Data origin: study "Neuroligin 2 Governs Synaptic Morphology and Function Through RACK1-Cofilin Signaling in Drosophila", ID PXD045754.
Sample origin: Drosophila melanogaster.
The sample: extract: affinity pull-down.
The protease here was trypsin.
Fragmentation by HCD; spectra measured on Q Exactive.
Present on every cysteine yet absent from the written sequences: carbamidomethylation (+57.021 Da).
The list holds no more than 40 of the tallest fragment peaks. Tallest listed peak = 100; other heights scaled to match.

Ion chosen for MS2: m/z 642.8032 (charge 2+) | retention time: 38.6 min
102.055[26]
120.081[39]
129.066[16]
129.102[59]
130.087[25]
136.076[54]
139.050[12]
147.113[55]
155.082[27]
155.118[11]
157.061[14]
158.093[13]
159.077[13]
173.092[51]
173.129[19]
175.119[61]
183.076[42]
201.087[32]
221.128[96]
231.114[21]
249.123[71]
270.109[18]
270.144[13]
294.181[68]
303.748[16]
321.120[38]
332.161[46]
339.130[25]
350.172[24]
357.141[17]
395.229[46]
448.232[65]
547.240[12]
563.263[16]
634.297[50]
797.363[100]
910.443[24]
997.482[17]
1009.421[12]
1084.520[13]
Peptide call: EASSIYADCLR, very likely
Formula: C53H85N15O20S; Calculated monoisotopic mass: 1283.5816 Da; Mass error: +8.0 ppm; Bond coverage: 8 of 10; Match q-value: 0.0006; Organism: Drosophila melanogaster; Stretches of unproven order: E1-A2, C9-L10
Peak annotations: 102.055: a1 | 136.076: imm. Y | 158.093: y1-NH3 | 159.077: AS internal | 173.092: a2 | 175.119: y1 | 183.076: b2-H2O | 201.087: b2 | 270.109: b3-H2O | 357.141: b4-H2O | 448.232: y3 | 563.263: y4 | 634.297: y5 | 797.363: y6 | 910.443: y7 | 997.482: y8 | 1084.520: y9